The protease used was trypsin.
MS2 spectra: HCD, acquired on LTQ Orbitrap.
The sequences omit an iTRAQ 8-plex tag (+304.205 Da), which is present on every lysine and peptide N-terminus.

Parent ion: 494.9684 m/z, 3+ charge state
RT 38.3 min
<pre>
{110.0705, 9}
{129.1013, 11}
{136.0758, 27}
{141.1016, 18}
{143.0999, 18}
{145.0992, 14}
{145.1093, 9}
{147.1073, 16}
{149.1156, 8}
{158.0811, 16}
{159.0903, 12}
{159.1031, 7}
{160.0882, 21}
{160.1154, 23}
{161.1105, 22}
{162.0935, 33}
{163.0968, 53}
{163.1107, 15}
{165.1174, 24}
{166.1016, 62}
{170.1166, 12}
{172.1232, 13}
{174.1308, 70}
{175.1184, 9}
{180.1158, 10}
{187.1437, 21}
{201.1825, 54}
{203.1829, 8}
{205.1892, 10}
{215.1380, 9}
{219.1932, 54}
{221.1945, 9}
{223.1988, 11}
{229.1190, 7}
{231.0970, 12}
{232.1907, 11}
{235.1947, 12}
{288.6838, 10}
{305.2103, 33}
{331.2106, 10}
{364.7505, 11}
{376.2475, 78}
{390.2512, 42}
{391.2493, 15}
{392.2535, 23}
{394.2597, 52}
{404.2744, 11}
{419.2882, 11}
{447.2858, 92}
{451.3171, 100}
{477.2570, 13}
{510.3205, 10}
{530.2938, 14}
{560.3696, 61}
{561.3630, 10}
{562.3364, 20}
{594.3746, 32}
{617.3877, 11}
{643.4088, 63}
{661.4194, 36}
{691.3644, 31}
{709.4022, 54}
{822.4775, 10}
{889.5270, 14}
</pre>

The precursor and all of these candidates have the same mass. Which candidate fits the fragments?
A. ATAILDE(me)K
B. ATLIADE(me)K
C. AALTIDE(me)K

The answer is C, AALTIDE(me)K. b and y ions matched in the spectrum: 7 for A, 5 for B and 9 for C.

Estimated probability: 0.90
Ion assignments: [(288.6838, "y2-H2O++"), (305.2103, "cleaved tag"), (376.2475, "b1"), (419.2882, "a2"), (447.2858, "b2"), (451.3171, "y1"), (560.3696, "b3"), (594.3746, "y2"), (643.4088, "b4-H2O"), (661.4194, "b4"), (709.4022, "y3"), (822.4775, "y4"), (889.5270, "b6")]